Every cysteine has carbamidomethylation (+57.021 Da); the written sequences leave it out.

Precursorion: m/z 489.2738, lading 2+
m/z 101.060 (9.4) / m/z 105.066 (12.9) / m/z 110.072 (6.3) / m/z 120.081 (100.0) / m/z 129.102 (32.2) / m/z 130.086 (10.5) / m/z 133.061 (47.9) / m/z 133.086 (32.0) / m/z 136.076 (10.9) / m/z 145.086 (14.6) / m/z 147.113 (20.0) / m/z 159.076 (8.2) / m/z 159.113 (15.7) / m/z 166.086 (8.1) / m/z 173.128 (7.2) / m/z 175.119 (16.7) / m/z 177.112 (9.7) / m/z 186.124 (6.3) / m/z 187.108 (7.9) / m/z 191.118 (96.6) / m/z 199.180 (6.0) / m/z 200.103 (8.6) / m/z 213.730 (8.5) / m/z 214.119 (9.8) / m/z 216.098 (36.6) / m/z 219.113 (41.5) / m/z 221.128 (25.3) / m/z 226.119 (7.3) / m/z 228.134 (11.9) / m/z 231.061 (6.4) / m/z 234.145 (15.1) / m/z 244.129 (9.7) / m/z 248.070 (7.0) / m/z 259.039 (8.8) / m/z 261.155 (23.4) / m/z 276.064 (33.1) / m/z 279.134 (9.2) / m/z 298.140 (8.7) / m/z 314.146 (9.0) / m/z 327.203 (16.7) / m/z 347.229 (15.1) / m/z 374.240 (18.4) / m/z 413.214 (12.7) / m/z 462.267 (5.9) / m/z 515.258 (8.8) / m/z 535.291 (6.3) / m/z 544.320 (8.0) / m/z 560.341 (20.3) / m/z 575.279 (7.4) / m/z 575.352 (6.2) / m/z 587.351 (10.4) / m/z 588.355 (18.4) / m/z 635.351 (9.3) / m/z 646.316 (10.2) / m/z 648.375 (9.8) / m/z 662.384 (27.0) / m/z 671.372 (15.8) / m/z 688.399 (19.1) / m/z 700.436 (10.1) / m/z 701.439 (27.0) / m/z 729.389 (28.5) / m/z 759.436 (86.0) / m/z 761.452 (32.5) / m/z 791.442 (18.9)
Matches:
1. AFAQNVLSK, probability 99%
Mods: none
Molecular formula: C44H72N12O13
Precursor error: -1.2 ppm
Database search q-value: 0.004
From protein: FACT complex subunit SSRP1 (SSRP1, Q08945)
Location: 180-188
Taxon: Homo sapiens
Observed mass: 976.533 Da
Interpreted peaks:
147.11: y1
234.15: y2
347.23: y3
560.34: y5
688.40: y6
759.44: y7
219.11: b2
129.10: y1-H2O
130.09: y1-NH3
671.37: y6-NH3
191.12: a2
314.15: int AQN
327.20: int NVL
413.21: int AQNV
120.08: imm. F

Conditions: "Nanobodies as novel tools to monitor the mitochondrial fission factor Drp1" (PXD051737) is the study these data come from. Organism(s): Homo sapiens. Recorded for this sample: strain: U2OS; material: cell lysate pull-down (bound fraction); extract: nanotrap immunoprecipitation. Protease: trypsin. Source instrument: Q Exactive HF. Note that fragments of known charge are reported as if singly charged.